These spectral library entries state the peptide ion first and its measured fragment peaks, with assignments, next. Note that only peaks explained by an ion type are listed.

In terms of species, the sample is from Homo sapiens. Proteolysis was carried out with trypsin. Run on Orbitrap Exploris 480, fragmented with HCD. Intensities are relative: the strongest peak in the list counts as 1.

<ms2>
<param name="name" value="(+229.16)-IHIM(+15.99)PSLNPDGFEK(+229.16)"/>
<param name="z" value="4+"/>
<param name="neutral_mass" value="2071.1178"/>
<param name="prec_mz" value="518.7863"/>
<mz_values>110.07 120.08 157.10 167.08 185.09 213.09 230.17 244.16 270.11 297.20 315.26 343.25 370.72 376.28 412.22 453.76 462.30 462.76 480.31 487.31 505.32 510.29 576.32 593.39 676.43 709.41 740.43 824.43</mz_values>
<intensity_values>0.13 0.89 0.09 0.13 0.17 0.18 0.39 0.08 0.14 0.19 0.09 0.21 0.62 0.81 0.17 0.40 0.11 0.26 0.57 0.26 1.00 0.08 0.13 0.36 0.23 0.27 0.48 0.27</intensity_values>
<annotation>"imm. H" "imm. F" "int. PS-CO" "int. PS-H2O" "int. PS" "int. PD" "cleaved tag" "y2-H2O++" "int. PDG" "b3++" "a1" "b1" "b4++" "y1" "int. PSLN" "b6-H2O++" "b2-H2O" "b6++" "b2" "y2-H2O" "y2" "b7-H2O++" "b8++" "b3" "b4-CH4SO" "y4" "b4" "y5"</annotation>
</ms2>
Confidence: high, 99%

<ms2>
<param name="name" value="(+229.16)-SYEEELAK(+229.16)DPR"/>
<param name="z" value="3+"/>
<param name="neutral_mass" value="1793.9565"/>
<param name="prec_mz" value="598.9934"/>
<mz_values>112.09 136.08 175.12 230.17 254.16 255.14 272.17 289.21 317.20 480.26 609.30 738.35 762.41 867.40 980.47 1051.52</mz_values>
<intensity_values>0.03 0.03 0.27 0.25 0.04 0.07 1.00 0.02 0.05 0.03 0.03 0.04 0.11 0.06 0.04 0.03</intensity_values>
<annotation>"imm. R-NH3" "imm. Y" "y1" "cleaved tag" "y2-H2O" "y2-NH3" "y2" "a1" "b1" "b2" "b3" "b4" "b9++" "b5" "b6" "b7"</annotation>
</ms2>
Confidence: high, 99%

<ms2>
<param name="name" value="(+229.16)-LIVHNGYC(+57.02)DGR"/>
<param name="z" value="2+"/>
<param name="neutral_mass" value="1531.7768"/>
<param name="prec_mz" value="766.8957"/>
<mz_values>110.07 112.09 133.04 158.09 175.12 215.11 230.17 232.14 237.13 252.11 315.26 343.25 347.17 403.76 428.34 432.27 456.34 489.70 507.20 513.80 527.41 555.41 651.33 664.47 692.46 727.28 757.89 758.38 806.50 841.32 961.36 978.38 1077.45 1173.51 1190.53</mz_values>
<intensity_values>0.19 0.05 0.05 0.10 0.15 0.05 0.88 1.00 0.05 0.08 0.39 0.73 0.06 0.15 0.14 0.20 0.74 0.06 0.05 0.07 0.08 0.57 0.09 0.07 0.20 0.17 0.05 0.12 0.08 0.33 0.13 0.52 0.50 0.05 0.50</intensity_values>
<annotation>"imm. H" "imm. R-NH3" "imm. C(cam)" "y1-NH3" "y1" "y2-NH3" "cleaved tag" "y2" "int. VH" "int. HN" "a1" "b1" "y3" "b5++" "a2" "b6++" "b2" "y8++" "y4" "b7++" "a3" "b3" "b9++" "a4" "b4" "y6" "prec-H2O++" "prec-NH3++" "b5" "y7" "y8-NH3" "y8" "y9" "y10-NH3" "y10"</annotation>
</ms2>
Confidence: high, 99%